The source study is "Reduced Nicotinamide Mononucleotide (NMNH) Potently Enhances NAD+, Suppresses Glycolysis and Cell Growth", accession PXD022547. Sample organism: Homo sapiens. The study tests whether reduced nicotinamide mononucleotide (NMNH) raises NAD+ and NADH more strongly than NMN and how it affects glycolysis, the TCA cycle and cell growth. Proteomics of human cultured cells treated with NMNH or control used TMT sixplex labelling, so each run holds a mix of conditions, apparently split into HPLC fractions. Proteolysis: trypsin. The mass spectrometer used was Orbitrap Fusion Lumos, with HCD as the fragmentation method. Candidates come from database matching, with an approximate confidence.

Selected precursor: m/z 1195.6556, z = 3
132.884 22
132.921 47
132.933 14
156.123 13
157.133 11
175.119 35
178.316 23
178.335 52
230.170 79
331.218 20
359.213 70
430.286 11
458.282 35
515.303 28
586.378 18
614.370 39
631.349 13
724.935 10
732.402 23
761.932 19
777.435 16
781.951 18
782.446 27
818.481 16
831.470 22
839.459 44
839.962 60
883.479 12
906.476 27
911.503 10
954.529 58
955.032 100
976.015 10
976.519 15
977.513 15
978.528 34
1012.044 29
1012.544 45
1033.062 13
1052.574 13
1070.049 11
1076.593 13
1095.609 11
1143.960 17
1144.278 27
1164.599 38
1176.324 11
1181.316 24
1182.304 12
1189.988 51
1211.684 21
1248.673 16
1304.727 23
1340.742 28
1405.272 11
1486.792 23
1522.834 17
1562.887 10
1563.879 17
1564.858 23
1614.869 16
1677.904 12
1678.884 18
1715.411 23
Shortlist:
1) (tmt)-EVGVYEALK(tmt)DDSWLK(tmt)GEFVTTVQQR (99%)
Mods: a TMT 6/10/11-plex tag on the N-terminus, a TMT 6/10/11-plex tag on K9 and a TMT 6/10/11-plex tag on K15 | Precursor mass error: -1.3 ppm | Share of listed intensity explained: 64% | Bonds covered: 16 of 24 | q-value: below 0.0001 | Protein match: Malate dehydrogenase, cytoplasmic (MDH1, P40925) | Location: 206-230 | Protein's organism: Homo sapiens | Measured neutral mass: 3583.945 Da | Order taken from the database: L8-D10, S12-W13, L14-K15, G16-E17, T21-Q24
Assignments: 175.119 y1+, 631.349 y5+, 732.402 y6+, 831.470 y7+, 978.528 y8+, 1164.599 y10+, 954.529 y14++, 1012.044 y15++, 1304.727 y18++, 359.213 b1+, 458.282 b2+, 515.303 b3+, 614.370 b4+, 777.435 b5+, 906.476 b6+, 977.513 b7+, 1562.887 b10+, 781.951 b10++, 1677.904 b11+, 839.459 b11++, 976.015 b13++, 331.218 a1+, 430.286 a2+, 586.378 a4+, 1189.988 precursor-NH3+++, 230.170 cleaved tag, 782.446 b10++ isotope, 839.962 b11++ isotope, 955.032 y14++ isotope, 976.519 b13++ isotope, 1012.544 y15++ isotope, 1563.879 b10+ isotope